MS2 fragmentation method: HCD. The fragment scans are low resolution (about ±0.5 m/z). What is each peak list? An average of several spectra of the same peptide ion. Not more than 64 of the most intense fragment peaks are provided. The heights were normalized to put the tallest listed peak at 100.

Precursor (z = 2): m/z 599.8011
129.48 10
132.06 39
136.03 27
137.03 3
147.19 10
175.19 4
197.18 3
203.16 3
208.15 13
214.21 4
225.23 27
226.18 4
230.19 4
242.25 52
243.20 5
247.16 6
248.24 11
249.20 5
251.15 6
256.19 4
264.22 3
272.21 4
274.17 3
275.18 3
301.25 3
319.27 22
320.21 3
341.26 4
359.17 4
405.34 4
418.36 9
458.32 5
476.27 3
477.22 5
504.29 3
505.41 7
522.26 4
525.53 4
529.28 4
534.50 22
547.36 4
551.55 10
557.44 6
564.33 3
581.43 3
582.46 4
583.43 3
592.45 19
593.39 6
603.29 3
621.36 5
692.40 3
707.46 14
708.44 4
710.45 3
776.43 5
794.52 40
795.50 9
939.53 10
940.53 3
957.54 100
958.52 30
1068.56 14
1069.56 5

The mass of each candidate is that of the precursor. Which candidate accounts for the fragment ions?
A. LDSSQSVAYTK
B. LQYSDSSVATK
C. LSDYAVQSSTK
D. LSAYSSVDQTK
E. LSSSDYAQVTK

The answer is B. How many b and y ions match? 3 for A, 11 for B, 3 for C, 5 for D and 2 for E.

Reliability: 99%
Peak labels: 957.54 is y9; 242.25 is b2; 794.52 is y8; 958.52 is y9 iso1; 225.23 is b2-17; 136.03 is Imm-Y; 534.50 is y10-18^2+; 319.27 is y3; 592.45 is y6; 1068.56 is y10-17; 707.46 is y7; 248.24 is y2; 147.19 is y1; 939.53 is y9-18; 795.50 is y8 iso1; 418.36 is y4; 505.41 is y5; 593.39 is y6 iso1; 776.43 is y8-18; 1069.56 is y10-17 iso1; 214.21 is a2; 405.34 is b3; 230.19 is y2-18; 708.44 is y7 iso1; 301.25 is y3-18